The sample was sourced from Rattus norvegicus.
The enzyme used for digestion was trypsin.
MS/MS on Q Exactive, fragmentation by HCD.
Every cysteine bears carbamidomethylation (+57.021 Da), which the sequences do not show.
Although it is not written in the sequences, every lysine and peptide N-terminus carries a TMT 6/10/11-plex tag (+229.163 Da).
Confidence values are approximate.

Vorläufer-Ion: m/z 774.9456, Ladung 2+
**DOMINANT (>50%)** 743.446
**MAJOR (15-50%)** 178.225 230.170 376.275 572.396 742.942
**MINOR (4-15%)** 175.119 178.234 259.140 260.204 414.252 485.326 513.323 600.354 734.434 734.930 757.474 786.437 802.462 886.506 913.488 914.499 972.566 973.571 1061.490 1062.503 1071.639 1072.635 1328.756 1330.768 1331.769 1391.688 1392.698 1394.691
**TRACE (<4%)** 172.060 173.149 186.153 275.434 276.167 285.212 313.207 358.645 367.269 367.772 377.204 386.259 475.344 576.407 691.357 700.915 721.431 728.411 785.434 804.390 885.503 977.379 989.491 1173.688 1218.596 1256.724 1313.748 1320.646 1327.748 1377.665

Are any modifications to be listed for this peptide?
Yes, as follows: oxidation on M1.

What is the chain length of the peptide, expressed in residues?
Length: 10 residues.

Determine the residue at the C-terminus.
K = lysine.

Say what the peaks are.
{"376.275": "y1 +K", "475.344": "y2 +V", "572.396": "y3 +P", "757.474": "y5 +GQ", "972.566": "y7 +SQ", "1071.639": "y8 +V", "377.204": "b1 +M[Oxidation]", "414.252": "b2-CH4SO", "513.323": "b3-CH4SO", "600.354": "b4-CH4SO", "728.411": "b5-CH4SO", "785.434": "b6-CH4SO", "913.488": "b7-CH4SO", "742.942": "precursor-CH4SO 2+", "230.170": "intact tag"}

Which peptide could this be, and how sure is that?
{"M[Oxidation]TVSQGQPVK": 0.99}

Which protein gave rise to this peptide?
Tyrosine-protein kinase receptor TYRO3 (Tyro3, P55146), residues 42 to 51.

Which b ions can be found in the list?
b1.